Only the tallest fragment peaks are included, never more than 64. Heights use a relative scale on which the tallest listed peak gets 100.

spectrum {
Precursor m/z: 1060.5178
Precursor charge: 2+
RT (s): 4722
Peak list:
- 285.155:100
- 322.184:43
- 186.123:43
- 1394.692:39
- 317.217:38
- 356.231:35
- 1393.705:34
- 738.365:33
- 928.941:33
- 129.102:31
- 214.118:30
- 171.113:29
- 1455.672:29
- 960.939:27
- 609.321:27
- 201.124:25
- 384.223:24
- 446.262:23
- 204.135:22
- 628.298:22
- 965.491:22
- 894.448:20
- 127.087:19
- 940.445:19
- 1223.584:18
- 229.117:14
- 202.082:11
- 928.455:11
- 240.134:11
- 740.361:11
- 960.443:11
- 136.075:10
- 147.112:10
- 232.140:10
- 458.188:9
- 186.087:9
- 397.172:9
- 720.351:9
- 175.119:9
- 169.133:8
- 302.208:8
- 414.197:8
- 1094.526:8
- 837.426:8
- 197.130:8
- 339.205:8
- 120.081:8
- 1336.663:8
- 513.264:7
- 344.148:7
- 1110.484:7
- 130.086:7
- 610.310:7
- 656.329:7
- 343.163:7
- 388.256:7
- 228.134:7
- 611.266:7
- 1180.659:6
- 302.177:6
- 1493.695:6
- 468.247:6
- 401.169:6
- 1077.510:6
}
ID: VANVEDVGLEEAGVEYELGK (90%)
Formula: C92H146N22O35
Theoretical neutral mass: 2119.0321 Da
Matched intensity: 65%
Protein: Uncharacterized protein (PTTT1_LOCUS37739, A0A8J9T1S9)
Position in protein: 195-214
Neutral mass: 2119.021 Da
Order not shown by the fragments: V1-A2
Peak identities: 129.102 (y1-18) | 130.086 (y1-17) | 136.075 (imm. Y) | 147.112 (y1) | 171.113 (b2) | 186.087 (internal AN) | 186.123 (y2-18) | 201.124 (internal VE-28) | 204.135 (y2) | 214.118 (internal NV) | 228.134 (internal AGV) | 229.117 (internal VE) | 285.155 (b3) | 317.217 (y3) | 343.163 (internal NVE) | 356.231 (a4) | 384.223 (b4) | 414.197 (internal ANVE) | 446.262 (y4) | 458.188 (internal NVED) | 513.264 (b5) | 609.321 (y5) | 611.266 (b6-17) | 628.298 (b6) | 720.351 (y6-18) | 738.365 (y6) | 837.426 (y7) | 894.448 (y8) | 965.491 (y9) | 1077.510 (y10-17) | 1094.526 (y10) | 1223.584 (y11) | 1336.663 (y12) | 1393.705 (y13) | 1493.695 (b15-18)

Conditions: The material is from Phaeodactylum tricornutum. Recorded for this sample: strain: Pt1 CCMP2561; material: cells; time: 7 days. Digestion was done with trypsin. Instrument used: Q Exactive HF. Fragmentation used: HCD.